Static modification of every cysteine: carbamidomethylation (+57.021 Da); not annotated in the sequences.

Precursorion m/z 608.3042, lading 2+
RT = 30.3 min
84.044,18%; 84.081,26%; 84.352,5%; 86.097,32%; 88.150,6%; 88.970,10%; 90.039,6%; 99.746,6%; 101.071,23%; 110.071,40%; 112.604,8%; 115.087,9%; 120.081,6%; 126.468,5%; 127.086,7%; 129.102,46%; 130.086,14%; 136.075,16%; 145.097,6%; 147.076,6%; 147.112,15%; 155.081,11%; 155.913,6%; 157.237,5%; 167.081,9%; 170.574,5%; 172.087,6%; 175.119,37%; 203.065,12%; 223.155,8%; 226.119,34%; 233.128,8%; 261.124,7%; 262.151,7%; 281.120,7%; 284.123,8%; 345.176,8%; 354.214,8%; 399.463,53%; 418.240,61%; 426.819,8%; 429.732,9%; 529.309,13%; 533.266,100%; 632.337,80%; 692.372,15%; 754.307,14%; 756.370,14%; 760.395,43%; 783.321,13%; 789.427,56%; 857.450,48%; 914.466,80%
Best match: SDVGPQVN(deam)GVSR (high, 90%)
Modifications: deamidation on N8
Molecular formula: C49H82N16O20
Mass error: +3.9 ppm
Protein match: LsmAD domain-containing protein (A0A5K4F317)
Residues: 314-325
Labelled peaks:
* 84.044 = immonium Q-NH3
* 101.071 = immonium Q
* 127.086 = int. GP-CO
* 155.081 = int. GP
* 175.119 = y1
* 203.065 = b2
* 226.119 = int. PQ
* 262.151 = y2
* 284.123 = b3-H2O
* 418.240 = y4
* 533.266 = y5
* 632.337 = y6
* 760.395 = y7
* 857.450 = y8
* 914.466 = y9

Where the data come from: Derived from Schistosoma mansoni. The peptides result from digestion with trypsin. Measured on Q Exactive HF.